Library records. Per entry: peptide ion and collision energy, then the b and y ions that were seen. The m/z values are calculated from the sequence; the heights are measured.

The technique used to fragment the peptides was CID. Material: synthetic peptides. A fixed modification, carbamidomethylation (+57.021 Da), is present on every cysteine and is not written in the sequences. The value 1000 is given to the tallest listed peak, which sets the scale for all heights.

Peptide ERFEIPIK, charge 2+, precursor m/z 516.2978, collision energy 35
147.113 ... 40 "y1+"
260.197 ... 40 "y2+"
286.151 ... 70 "b2+"
300.192 ... 30 "y5++"
338.177 ... 20 "b5++"
357.250 ... 560 "y3+"
386.703 ... 440 "b6++"
433.219 ... 40 "b3+"
443.245 ... 110 "b7++"
451.777 ... 930 "y7++"
470.334 ... 480 "y4+"
562.262 ... 570 "b4+"
675.346 ... 1000 "b5+"
746.445 ... 70 "y6+"
772.399 ... 30 "b6+"
885.483 ... 730 "b7+"

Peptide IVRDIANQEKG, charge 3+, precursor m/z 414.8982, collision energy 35
185.134 ... 222 "b3++"
204.134 ... 37 "y2+"
213.160 ... 148 "b2+"
231.121 ... 62 "y4++"
242.648 ... 173 "b4++"
288.143 ... 457 "y5++"
299.190 ... 161 "b5++"
323.661 ... 136 "y6++"
333.177 ... 296 "y3+"
334.708 ... 296 "b6++"
369.261 ... 247 "b3+"
380.203 ... 49 "y7++"
391.730 ... 222 "b7++"
437.717 ... 25 "y8++"
455.759 ... 309 "b8++"
461.235 ... 309 "y4+"
484.288 ... 222 "b4+"
515.767 ... 1000 "y9++"
520.280 ... 148 "b9++"
565.302 ... 580 "y10++"
575.278 ... 852 "y5+"
584.328 ... 62 "b10++"
597.372 ... 284 "b5+"
646.315 ... 173 "y6+"
668.409 ... 420 "b6+"
782.452 ... 37 "b7+"

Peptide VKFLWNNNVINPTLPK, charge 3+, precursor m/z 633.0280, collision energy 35
228.171 ... 40 "b2+"
244.166 ... 60 "y2+"
278.179 ... 10 "y5++"
335.200 ... 20 "y6++"
357.250 ... 20 "y3+"
375.239 ... 10 "b3+"
391.742 ... 70 "y7++"
441.276 ... 20 "y8++"
488.323 ... 70 "b4+"
498.298 ... 10 "y9++"
508.769 ... 70 "b8++"
555.350 ... 270 "y5+"
558.303 ... 540 "b9++"
612.341 ... 70 "y11++"
614.846 ... 260 "b10++"
669.393 ... 580 "y6+"
671.867 ... 70 "b11++"
674.402 ... 70 "b5+"
705.380 ... 150 "y12++"
761.922 ... 50 "y13++"
770.917 ... 20 "b13++"
782.477 ... 1000 "y7+"
788.445 ... 20 "b6+"
827.459 ... 160 "b14++"
835.457 ... 70 "y14++"
875.986 ... 10 "b15++"
881.545 ... 70 "y8+"
902.488 ... 10 "b7+"
1016.531 ... 40 "b8+"
1115.600 ... 90 "b9+"
1228.684 ... 10 "b10+"